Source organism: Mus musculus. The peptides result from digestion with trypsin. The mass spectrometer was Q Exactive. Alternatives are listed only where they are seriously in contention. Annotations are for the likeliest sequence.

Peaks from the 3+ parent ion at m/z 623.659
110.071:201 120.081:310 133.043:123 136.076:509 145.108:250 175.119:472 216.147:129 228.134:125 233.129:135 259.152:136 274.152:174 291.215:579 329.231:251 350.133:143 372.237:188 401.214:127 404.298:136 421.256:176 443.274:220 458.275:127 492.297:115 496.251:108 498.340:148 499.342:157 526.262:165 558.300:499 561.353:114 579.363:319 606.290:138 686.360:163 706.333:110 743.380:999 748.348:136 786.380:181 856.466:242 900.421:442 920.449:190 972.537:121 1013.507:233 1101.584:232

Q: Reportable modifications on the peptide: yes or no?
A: Yes, the peptide has an iTRAQ 4-plex tag on the N-terminus.

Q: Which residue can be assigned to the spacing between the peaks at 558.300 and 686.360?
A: The interval measures 128.060 and matches glutamine (Q), residue mass 128.059.

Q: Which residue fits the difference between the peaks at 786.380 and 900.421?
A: The peaks are 114.041 apart, matching asparagine (N) with residue mass 114.043.

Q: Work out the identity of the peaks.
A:
| m/z | ion |
|---|---|
| 136.076 | imm(Y) |
| 145.108 | tag ion |
| 175.119 | y_1 |
| 228.134 | int IN |
| 259.152 | b_1 |
| 372.237 | b_2 |
| 443.274 | b_3 |
| 526.262 | y_4 |
| 558.300 | b_4 |
| 606.290 | y_5-NH3 |
| 686.360 | b_5 |
| 743.380 | b_6 |
| 786.380 | y_6 |
| 856.466 | b_7 |
| 900.421 | y_7 |
| 1013.507 | y_8 |

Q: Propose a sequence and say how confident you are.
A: (itraq4)-NLADQGIINYPYSTR (almost certain)

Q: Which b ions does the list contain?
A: b1, b2, b3, b4, b5, b6 and b7.

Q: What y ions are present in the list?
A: y1, y4, y6, y7 and y8.